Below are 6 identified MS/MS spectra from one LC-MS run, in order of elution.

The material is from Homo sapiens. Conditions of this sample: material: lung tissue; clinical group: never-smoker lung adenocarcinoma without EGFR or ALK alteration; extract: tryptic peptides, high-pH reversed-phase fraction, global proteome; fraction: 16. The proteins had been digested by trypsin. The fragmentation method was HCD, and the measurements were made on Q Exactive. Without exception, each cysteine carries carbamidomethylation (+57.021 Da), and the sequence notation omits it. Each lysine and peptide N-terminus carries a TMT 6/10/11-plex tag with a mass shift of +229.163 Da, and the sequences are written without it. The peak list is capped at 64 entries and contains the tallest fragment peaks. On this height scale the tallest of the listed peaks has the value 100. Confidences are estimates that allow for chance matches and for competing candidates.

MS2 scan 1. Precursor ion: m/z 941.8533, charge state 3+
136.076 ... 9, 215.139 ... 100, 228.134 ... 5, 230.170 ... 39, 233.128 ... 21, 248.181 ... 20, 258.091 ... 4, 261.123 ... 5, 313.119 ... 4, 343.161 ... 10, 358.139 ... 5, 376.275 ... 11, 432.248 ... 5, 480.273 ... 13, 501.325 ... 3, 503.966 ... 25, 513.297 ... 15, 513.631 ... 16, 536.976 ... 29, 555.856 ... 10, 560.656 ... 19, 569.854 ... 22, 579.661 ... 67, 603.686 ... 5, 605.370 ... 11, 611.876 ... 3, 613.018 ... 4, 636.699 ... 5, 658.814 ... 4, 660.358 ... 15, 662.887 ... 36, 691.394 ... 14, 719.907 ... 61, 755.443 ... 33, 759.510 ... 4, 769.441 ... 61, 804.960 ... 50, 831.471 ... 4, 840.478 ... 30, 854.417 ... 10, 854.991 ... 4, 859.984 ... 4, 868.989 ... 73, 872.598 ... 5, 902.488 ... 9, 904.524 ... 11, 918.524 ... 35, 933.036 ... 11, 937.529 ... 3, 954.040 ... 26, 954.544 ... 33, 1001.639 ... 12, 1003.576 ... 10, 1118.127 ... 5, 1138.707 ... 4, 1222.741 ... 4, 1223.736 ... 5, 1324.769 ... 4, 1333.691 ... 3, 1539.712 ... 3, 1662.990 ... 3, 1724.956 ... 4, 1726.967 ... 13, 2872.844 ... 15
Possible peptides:
1. TKAIEHADGGVAAGVAVLDNPYPV selected as M+1, probability 98%
Assigned peaks:
136.076 ... 9 [imm. Y], 215.139 ... 100 [y2], 228.134 ... 5 [internal GVA], 230.170 ... 39 [whole tag], 233.128 ... 21 [internal PY-28], 248.181 ... 20 [?], 258.091 ... 4 [?], 261.123 ... 5 [internal PY], 313.119 ... 4 [?], 343.161 ... 10 [internal LDN], 358.139 ... 5 [?], 376.275 ... 11 [?], 432.248 ... 5 [?], 480.273 ... 13 [?], 501.325 ... 3 [b5^2+], 503.966 ... 25 [?], 513.297 ... 15 [?], 513.631 ... 16 [?], 536.976 ... 29 [?], 555.856 ... 10 [?], 560.656 ... 19 [?], 569.854 ... 22 [b6^2+], 579.661 ... 67 [?], 603.686 ... 5 [?], 605.370 ... 11 [b7^2+], 611.876 ... 3 [?], 613.018 ... 4 [?], 636.699 ... 5 [?], 658.814 ... 4 [?], 660.358 ... 15 [?], 662.887 ... 36 [b8^2+], 691.394 ... 14 [b9^2+], 719.907 ... 61 [b10^2+], 755.443 ... 33 [?], 759.510 ... 4 [b3], 769.441 ... 61 [b11^2+], 804.960 ... 50 [b12^2+], 831.471 ... 4 [b13-18^2+], 840.478 ... 30 [b13^2+], 854.417 ... 10 [?], 854.991 ... 4 [?], 859.984 ... 4 [b14-18^2+], 868.989 ... 73 [b14^2+], 872.598 ... 5 [b4], 902.488 ... 9 [?], 904.524 ... 11 [?], 918.524 ... 35 [b15^2+], 933.036 ... 11 [?], 937.529 ... 3 [?], 954.040 ... 26 [b16^2+], 954.544 ... 33 [b16^2+ iso1], 1001.639 ... 12 [b5], 1003.576 ... 10 [b17^2+], 1118.127 ... 5 [?], 1138.707 ... 4 [b6], 1222.741 ... 4 [?], 1223.736 ... 5 [?], 1324.769 ... 4 [b8], 1333.691 ... 3 [?], 1539.712 ... 3 [?], 1662.990 ... 3 [?], 1724.956 ... 4 [?], 1726.967 ... 13 [?], 2872.844 ... 15 [?]

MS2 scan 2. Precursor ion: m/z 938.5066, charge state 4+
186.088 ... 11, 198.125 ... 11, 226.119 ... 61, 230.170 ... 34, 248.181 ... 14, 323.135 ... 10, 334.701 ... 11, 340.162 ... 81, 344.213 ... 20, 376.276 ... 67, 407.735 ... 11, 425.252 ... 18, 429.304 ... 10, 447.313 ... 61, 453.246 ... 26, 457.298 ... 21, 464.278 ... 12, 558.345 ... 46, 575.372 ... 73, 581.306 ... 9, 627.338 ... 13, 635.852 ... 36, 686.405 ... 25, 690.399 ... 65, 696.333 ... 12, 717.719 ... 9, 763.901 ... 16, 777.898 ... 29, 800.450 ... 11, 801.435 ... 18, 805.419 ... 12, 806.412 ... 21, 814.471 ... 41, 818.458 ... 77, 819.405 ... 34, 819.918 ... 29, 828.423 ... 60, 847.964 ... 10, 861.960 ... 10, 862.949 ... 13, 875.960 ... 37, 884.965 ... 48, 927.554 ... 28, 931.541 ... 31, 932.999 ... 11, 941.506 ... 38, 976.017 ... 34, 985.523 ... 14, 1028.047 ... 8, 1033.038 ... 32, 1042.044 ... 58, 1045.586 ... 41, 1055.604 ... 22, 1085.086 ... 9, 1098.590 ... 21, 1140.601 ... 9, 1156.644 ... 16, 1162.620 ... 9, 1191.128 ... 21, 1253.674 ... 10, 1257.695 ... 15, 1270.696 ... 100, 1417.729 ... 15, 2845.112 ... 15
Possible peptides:
1. NLTQQLQTTCHTLLSNIQGVPQNIQDQAK selected as M+1, probability 99%
Assigned peaks:
186.088 ... 11 [internal QG], 198.125 ... 11 [internal PQ-28], 226.119 ... 61 [internal PQ], 230.170 ... 34 [whole tag], 248.181 ... 14 [?], 323.135 ... 10 [?], 334.701 ... 11 [?], 340.162 ... 81 [internal PQN], 344.213 ... 20 [b1], 376.276 ... 67 [y1], 407.735 ... 11 [?], 425.252 ... 18 [?], 429.304 ... 10 [a2], 447.313 ... 61 [y2], 453.246 ... 26 [internal PQNI], 457.298 ... 21 [b2], 464.278 ... 12 [?], 558.345 ... 46 [b3], 575.372 ... 73 [y3], 581.306 ... 9 [internal PQNIQ], 627.338 ... 13 [y9-17^2+], 635.852 ... 36 [y9^2+], 686.405 ... 25 [b4], 690.399 ... 65 [y4], 696.333 ... 12 [internal PQNIQD], 717.719 ... 9 [?], 763.901 ... 16 [?], 777.898 ... 29 [b11^2+], 800.450 ... 11 [y5-18], 801.435 ... 18 [y5-17], 805.419 ... 12 [?], 806.412 ... 21 [?], 814.471 ... 41 [?], 818.458 ... 77 [y5], 819.405 ... 34 [?], 819.918 ... 29 [?], 828.423 ... 60 [b12^2+], 847.964 ... 10 [?], 861.960 ... 10 [?], 862.949 ... 13 [?], 875.960 ... 37 [b13-18^2+], 884.965 ... 48 [b13^2+], 927.554 ... 28 [b6], 931.541 ... 31 [y6], 932.999 ... 11 [b14-17^2+], 941.506 ... 38 [b14^2+], 976.017 ... 34 [b15-18^2+], 985.523 ... 14 [?], 1028.047 ... 8 [?], 1033.038 ... 32 [b16-18^2+], 1042.044 ... 58 [b16^2+], 1045.586 ... 41 [y7], 1055.604 ... 22 [b7], 1085.086 ... 9 [?], 1098.590 ... 21 [b17^2+], 1140.601 ... 9 [?], 1156.644 ... 16 [b8], 1162.620 ... 9 [b18^2+], 1191.128 ... 21 [b19^2+], 1253.674 ... 10 [y9-17], 1257.695 ... 15 [b9], 1270.696 ... 100 [y9], 1417.729 ... 15 [b10], 2845.112 ... 15 [?]

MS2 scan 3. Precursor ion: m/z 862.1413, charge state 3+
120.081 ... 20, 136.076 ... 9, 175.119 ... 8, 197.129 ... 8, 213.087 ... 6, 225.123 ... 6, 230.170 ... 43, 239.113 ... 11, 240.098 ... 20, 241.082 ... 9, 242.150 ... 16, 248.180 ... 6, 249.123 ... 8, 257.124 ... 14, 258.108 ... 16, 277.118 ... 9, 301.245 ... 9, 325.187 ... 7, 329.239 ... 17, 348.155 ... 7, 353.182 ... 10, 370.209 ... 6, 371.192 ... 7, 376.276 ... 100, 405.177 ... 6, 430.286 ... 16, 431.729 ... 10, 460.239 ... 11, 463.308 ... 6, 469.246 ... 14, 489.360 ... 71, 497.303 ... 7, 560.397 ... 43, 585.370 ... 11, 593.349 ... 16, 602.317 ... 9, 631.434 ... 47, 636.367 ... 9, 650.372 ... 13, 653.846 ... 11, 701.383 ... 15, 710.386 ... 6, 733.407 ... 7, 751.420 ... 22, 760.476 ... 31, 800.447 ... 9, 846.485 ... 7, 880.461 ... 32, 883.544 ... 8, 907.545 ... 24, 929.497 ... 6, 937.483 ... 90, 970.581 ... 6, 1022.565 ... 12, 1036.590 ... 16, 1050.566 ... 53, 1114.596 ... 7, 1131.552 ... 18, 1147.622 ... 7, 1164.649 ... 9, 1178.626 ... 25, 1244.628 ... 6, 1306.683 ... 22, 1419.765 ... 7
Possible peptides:
1. VTYGTEGLQQLQEFEAAIK selected as M+1, probability 99%
Assigned peaks:
120.081 ... 20 [imm. F], 136.076 ... 9 [imm. Y], 175.119 ... 8 [?], 197.129 ... 8 [?], 213.087 ... 6 [?], 225.123 ... 6 [?], 230.170 ... 43 [whole tag], 239.113 ... 11 [?], 240.098 ... 20 [internal QE-18], 241.082 ... 9 [?], 242.150 ... 16 [internal LQ], 248.180 ... 6 [?], 249.123 ... 8 [internal EF-28], 257.124 ... 14 [internal QQ], 258.108 ... 16 [internal QE], 277.118 ... 9 [internal EF], 301.245 ... 9 [a1], 325.187 ... 7 [?], 329.239 ... 17 [b1], 348.155 ... 7 [internal FEA], 353.182 ... 10 [internal LQE-18], 370.209 ... 6 [internal LQQ], 371.192 ... 7 [internal LQE], 376.276 ... 100 [y1], 405.177 ... 6 [internal QEF], 430.286 ... 16 [b2], 431.729 ... 10 [?], 460.239 ... 11 [?], 463.308 ... 6 [?], 469.246 ... 14 [?], 489.360 ... 71 [y2], 497.303 ... 7 [?], 560.397 ... 43 [y3], 585.370 ... 11 [?], 593.349 ... 16 [b3], 602.317 ... 9 [?], 631.434 ... 47 [y4], 636.367 ... 9 [?], 650.372 ... 13 [b4], 653.846 ... 11 [?], 701.383 ... 15 [?], 710.386 ... 6 [?], 733.407 ... 7 [b5-18], 751.420 ... 22 [b5], 760.476 ... 31 [y5], 800.447 ... 9 [?], 846.485 ... 7 [?], 880.461 ... 32 [b6], 883.544 ... 8 [?], 907.545 ... 24 [y6], 929.497 ... 6 [?], 937.483 ... 90 [b7], 970.581 ... 6 [?], 1022.565 ... 12 [a8], 1036.590 ... 16 [y7], 1050.566 ... 53 [b8], 1114.596 ... 7 [?], 1131.552 ... 18 [?], 1147.622 ... 7 [y8-17], 1164.649 ... 9 [y8], 1178.626 ... 25 [b9], 1244.628 ... 6 [?], 1306.683 ... 22 [b10], 1419.765 ... 7 [b11]

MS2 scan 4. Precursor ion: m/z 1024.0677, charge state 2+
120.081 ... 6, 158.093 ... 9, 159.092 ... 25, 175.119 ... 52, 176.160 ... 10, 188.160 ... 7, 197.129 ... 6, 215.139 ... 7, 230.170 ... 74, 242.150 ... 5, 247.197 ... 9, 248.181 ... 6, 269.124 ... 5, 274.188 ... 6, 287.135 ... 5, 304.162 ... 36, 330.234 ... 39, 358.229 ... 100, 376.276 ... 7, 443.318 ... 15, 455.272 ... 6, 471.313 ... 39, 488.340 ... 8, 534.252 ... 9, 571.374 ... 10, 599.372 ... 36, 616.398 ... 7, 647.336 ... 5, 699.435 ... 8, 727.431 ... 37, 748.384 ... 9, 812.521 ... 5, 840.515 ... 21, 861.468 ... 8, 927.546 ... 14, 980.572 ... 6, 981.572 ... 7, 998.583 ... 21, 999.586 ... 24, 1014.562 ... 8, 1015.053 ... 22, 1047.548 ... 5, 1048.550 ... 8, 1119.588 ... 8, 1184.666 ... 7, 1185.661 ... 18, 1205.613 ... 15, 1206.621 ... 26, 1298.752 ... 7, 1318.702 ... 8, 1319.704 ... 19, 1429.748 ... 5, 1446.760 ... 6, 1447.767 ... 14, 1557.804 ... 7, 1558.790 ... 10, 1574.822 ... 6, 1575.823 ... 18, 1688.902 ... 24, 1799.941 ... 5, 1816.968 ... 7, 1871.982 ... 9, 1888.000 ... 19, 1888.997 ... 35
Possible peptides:
1. QLQQLSAWLTLTEER selected as M+2, probability 99%
Assigned peaks:
120.081 ... 6 [?], 158.093 ... 9 [y1-17], 159.092 ... 25 [imm. W], 175.119 ... 52 [y1], 176.160 ... 10 [?], 188.160 ... 7 [?], 197.129 ... 6 [internal LT-18], 215.139 ... 7 [internal LT], 230.170 ... 74 [whole tag], 242.150 ... 5 [internal LQ], 247.197 ... 9 [?], 248.181 ... 6 [?], 269.124 ... 5 [?], 274.188 ... 6 [?], 287.135 ... 5 [y2-17], 304.162 ... 36 [y2], 330.234 ... 39 [a1], 358.229 ... 100 [b1], 376.276 ... 7 [?], 443.318 ... 15 [a2], 455.272 ... 6 [?], 471.313 ... 39 [b2], 488.340 ... 8 [?], 534.252 ... 9 [y4], 571.374 ... 10 [a3], 599.372 ... 36 [b3], 616.398 ... 7 [?], 647.336 ... 5 [y5], 699.435 ... 8 [a4], 727.431 ... 37 [b4], 748.384 ... 9 [y6], 812.521 ... 5 [a5], 840.515 ... 21 [b5], 861.468 ... 8 [y7], 927.546 ... 14 [b6], 980.572 ... 6 [b7-18], 981.572 ... 7 [b7-18 iso1], 998.583 ... 21 [b7], 999.586 ... 24 [b7 iso1], 1014.562 ... 8 [?], 1015.053 ... 22 [?], 1047.548 ... 5 [y8], 1048.550 ... 8 [y8 iso1], 1119.588 ... 8 [?], 1184.666 ... 7 [b8], 1185.661 ... 18 [b8 iso1], 1205.613 ... 15 [y10], 1206.621 ... 26 [y10 iso1], 1298.752 ... 7 [?], 1318.702 ... 8 [y11], 1319.704 ... 19 [y11 iso1], 1429.748 ... 5 [?], 1446.760 ... 6 [y12], 1447.767 ... 14 [y12 iso1], 1557.804 ... 7 [y13-17], 1558.790 ... 10 [?], 1574.822 ... 6 [y13], 1575.823 ... 18 [y13 iso1], 1688.902 ... 24 [?], 1799.941 ... 5 [?], 1816.968 ... 7 [?], 1871.982 ... 9 [?], 1888.000 ... 19 [?], 1888.997 ... 35 [?]

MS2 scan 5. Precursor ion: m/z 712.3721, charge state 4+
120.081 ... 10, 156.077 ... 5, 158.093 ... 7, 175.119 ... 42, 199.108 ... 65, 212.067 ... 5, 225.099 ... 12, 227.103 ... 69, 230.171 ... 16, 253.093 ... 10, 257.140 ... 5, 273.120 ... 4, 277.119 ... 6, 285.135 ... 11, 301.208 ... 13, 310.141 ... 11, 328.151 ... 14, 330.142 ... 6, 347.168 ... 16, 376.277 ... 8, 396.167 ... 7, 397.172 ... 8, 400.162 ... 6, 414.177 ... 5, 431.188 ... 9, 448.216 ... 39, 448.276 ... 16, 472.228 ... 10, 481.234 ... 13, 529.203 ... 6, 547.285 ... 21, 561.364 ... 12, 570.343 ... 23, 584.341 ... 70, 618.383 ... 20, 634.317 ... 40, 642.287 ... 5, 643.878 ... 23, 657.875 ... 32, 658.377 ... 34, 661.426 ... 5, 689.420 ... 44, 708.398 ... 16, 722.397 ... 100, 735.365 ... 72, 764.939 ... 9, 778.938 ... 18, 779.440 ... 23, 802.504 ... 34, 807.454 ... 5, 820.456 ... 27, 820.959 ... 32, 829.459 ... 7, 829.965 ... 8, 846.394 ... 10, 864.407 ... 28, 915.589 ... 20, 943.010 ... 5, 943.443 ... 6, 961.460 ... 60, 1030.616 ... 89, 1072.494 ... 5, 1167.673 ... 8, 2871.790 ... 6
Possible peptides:
1. AFLGALLDHFEITPEPETSVTGDR selected as M+2, probability 99%
Assigned peaks:
120.081 ... 10 [imm. F], 156.077 ... 5 [?], 158.093 ... 7 [y1-17], 175.119 ... 42 [y1], 199.108 ... 65 [internal TP], 212.067 ... 5 [?], 225.099 ... 12 [internal DH-28], 227.103 ... 69 [internal PE], 230.171 ... 16 [whole tag], 253.093 ... 10 [internal DH], 257.140 ... 5 [internal HF-28], 273.120 ... 4 [y2-17], 277.119 ... 6 [internal FE], 285.135 ... 11 [internal HF], 301.208 ... 13 [b1], 310.141 ... 11 [internal TPE-18], 328.151 ... 14 [internal TPE], 330.142 ... 6 [y3-17], 347.168 ... 16 [y3], 376.277 ... 8 [?], 396.167 ... 7 [internal HFE-18], 397.172 ... 8 [?], 400.162 ... 6 [internal DHF], 414.177 ... 5 [internal HFE], 431.188 ... 9 [y4-17], 448.216 ... 39 [y4], 448.276 ... 16 [b2], 472.228 ... 10 [y9-18^2+], 481.234 ... 13 [y9^2+], 529.203 ... 6 [internal DHFE], 547.285 ... 21 [y5], 561.364 ... 12 [b3], 570.343 ... 23 [?], 584.341 ... 70 [b9^2+], 618.383 ... 20 [b4], 634.317 ... 40 [y6], 642.287 ... 5 [?], 643.878 ... 23 [?], 657.875 ... 32 [b10^2+], 658.377 ... 34 [b10^2+ iso1], 661.426 ... 5 [a5], 689.420 ... 44 [b5], 708.398 ... 16 [?], 722.397 ... 100 [b11^2+], 735.365 ... 72 [y7], 764.939 ... 9 [?], 778.938 ... 18 [b12^2+], 779.440 ... 23 [b12^2+ iso1], 802.504 ... 34 [b6], 807.454 ... 5 [?], 820.456 ... 27 [b13-18^2+], 820.959 ... 32 [b13-18^2+ iso1], 829.459 ... 7 [b13^2+], 829.965 ... 8 [b13^2+ iso1], 846.394 ... 10 [y8-18], 864.407 ... 28 [y8], 915.589 ... 20 [b7], 943.010 ... 5 [?], 943.443 ... 6 [y9-18], 961.460 ... 60 [y9], 1030.616 ... 89 [b8], 1072.494 ... 5 [y10-18], 1167.673 ... 8 [b9], 2871.790 ... 6 [?]

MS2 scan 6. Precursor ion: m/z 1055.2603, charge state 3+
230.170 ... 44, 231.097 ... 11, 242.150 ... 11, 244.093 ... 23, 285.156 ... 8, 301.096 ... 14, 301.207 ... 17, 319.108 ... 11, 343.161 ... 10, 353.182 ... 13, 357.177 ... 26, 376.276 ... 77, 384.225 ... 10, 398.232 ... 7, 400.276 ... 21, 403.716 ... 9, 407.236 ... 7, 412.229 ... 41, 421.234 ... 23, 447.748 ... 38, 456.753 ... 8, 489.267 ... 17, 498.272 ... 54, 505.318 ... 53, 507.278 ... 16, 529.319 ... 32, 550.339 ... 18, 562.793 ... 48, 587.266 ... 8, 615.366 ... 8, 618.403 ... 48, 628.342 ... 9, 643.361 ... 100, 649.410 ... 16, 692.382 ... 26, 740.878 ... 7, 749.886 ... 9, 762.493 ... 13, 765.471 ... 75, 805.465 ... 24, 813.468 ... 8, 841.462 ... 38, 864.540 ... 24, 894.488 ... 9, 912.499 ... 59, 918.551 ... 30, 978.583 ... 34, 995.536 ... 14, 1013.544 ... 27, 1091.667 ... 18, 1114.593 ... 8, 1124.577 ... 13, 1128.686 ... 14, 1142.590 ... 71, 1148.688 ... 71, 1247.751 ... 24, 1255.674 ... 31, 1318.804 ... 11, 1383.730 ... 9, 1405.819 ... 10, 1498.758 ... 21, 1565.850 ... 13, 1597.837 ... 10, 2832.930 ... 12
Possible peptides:
1. YGIEILPLPVMGGQSQSSDVVIVSSK selected as M+2, probability 90%
Assigned peaks:
230.170 ... 44 [whole tag], 231.097 ... 11 [?], 242.150 ... 11 [?], 244.093 ... 23 [?], 285.156 ... 8 [?], 301.096 ... 14 [?], 301.207 ... 17 [?], 319.108 ... 11 [?], 343.161 ... 10 [?], 353.182 ... 13 [?], 357.177 ... 26 [?], 376.276 ... 77 [y1], 384.225 ... 10 [?], 398.232 ... 7 [?], 400.276 ... 21 [?], 403.716 ... 9 [?], 407.236 ... 7 [?], 412.229 ... 41 [?], 421.234 ... 23 [?], 447.748 ... 38 [?], 456.753 ... 8 [?], 489.267 ... 17 [?], 498.272 ... 54 [?], 505.318 ... 53 [?], 507.278 ... 16 [?], 529.319 ... 32 [?], 550.339 ... 18 [y3], 562.793 ... 48 [?], 587.266 ... 8 [?], 615.366 ... 8 [?], 618.403 ... 48 [?], 628.342 ... 9 [?], 643.361 ... 100 [?], 649.410 ... 16 [y4], 692.382 ... 26 [b4], 740.878 ... 7 [?], 749.886 ... 9 [?], 762.493 ... 13 [y5], 765.471 ... 75 [?], 805.465 ... 24 [b5], 813.468 ... 8 [?], 841.462 ... 38 [?], 864.540 ... 24 [?], 894.488 ... 9 [?], 912.499 ... 59 [?], 918.551 ... 30 [b6], 978.583 ... 34 [?], 995.536 ... 14 [?], 1013.544 ... 27 [?], 1091.667 ... 18 [?], 1114.593 ... 8 [?], 1124.577 ... 13 [?], 1128.686 ... 14 [b8], 1142.590 ... 71 [?], 1148.688 ... 71 [?], 1247.751 ... 24 [?], 1255.674 ... 31 [?], 1318.804 ... 11 [?], 1383.730 ... 9 [?], 1405.819 ... 10 [?], 1498.758 ... 21 [?], 1565.850 ... 13 [?], 1597.837 ... 10 [?], 2832.930 ... 12 [?]